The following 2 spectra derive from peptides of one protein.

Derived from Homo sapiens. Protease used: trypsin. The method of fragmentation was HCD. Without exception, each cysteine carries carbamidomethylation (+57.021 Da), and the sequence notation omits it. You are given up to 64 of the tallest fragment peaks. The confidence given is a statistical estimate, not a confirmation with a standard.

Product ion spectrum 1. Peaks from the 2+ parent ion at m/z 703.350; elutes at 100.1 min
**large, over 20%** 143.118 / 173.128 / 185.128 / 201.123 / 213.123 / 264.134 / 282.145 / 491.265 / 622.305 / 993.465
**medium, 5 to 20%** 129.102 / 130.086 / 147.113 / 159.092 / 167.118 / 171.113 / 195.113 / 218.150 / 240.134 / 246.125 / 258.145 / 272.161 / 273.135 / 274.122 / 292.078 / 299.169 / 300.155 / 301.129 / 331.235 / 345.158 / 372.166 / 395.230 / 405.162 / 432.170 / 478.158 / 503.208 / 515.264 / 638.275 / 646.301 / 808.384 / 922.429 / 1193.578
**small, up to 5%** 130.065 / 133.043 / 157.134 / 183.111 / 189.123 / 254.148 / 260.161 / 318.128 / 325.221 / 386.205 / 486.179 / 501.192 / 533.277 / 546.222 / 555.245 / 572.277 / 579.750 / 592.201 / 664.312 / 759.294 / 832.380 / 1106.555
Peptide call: (+42.01)-GISLANWMCLAK (secure, 99%)
Marked peaks: 129.102 -> y1-H2O | 130.086 -> y1-NH3 | 133.043 -> Imm-C(cam) | 147.113 -> y1 | 159.092 -> Imm-W | 185.128 -> a2 | 195.113 -> b2-H2O | 201.123 -> y2-NH3 | 213.123 -> b2 | 218.150 -> y2 | 246.125 -> internal CL-CO | 272.161 -> a3 | 273.135 -> internal NW-CO | 274.122 -> internal CL | 282.145 -> b3-H2O | 292.078 -> internal MC | 299.169 -> internal LAN | 300.155 -> b3 | 301.129 -> internal NW | 318.128 -> internal WM | 331.235 -> y3 | 345.158 -> internal CLA | 372.166 -> internal ANW | 386.205 -> internal SLAN | 395.230 -> b4-H2O | 405.162 -> internal MCL | 432.170 -> internal NWM | 478.158 -> internal WMC | 491.265 -> y4 | 503.208 -> internal ANWM | 592.201 -> internal NWMC | 622.305 -> y5 | 808.384 -> y6 | 922.429 -> y7 | 993.465 -> y8 | 1106.555 -> y9 | 1193.578 -> y10

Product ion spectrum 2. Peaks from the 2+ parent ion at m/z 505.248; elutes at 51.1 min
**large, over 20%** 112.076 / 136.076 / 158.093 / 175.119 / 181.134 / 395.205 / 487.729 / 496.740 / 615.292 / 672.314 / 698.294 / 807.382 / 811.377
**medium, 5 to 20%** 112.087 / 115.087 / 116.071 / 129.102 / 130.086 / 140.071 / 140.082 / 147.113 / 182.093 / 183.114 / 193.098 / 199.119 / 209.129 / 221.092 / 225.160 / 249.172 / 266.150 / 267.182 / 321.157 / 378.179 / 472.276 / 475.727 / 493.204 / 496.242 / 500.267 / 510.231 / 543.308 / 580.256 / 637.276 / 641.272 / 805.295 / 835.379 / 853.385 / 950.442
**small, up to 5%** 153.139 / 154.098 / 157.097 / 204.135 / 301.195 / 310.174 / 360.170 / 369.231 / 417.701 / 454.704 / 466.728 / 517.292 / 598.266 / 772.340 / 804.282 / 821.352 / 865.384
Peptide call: (+42.01)-RLGMDGYR (secure, 99%)
Marked peaks: 112.087 -> Imm-R-NH3 | 136.076 -> Imm-Y | 158.093 -> y1-NH3 | 175.119 -> y1 | 193.098 -> internal GY-CO | 199.119 -> b1 | 221.092 -> internal GY | 321.157 -> y2-NH3 | 378.179 -> y3-NH3 | 395.205 -> y3 | 493.204 -> y4-NH3 | 496.242 -> p-H2O++ | 496.740 -> p-NH3++ | 500.267 -> b4 | 510.231 -> y4 | 598.266 -> b5-NH3 | 615.292 -> b5 | 641.272 -> y5 | 672.314 -> b6 | 698.294 -> y6 | 807.382 -> a7 | 811.377 -> y7 | 835.379 -> b7

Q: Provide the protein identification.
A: Lysozyme C (LYZ, P61626).

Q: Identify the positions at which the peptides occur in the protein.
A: RLGMDGYR (32-39), GISLANWMCLAK (40-51).

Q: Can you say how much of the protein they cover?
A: 20 of its 148 residues (14%).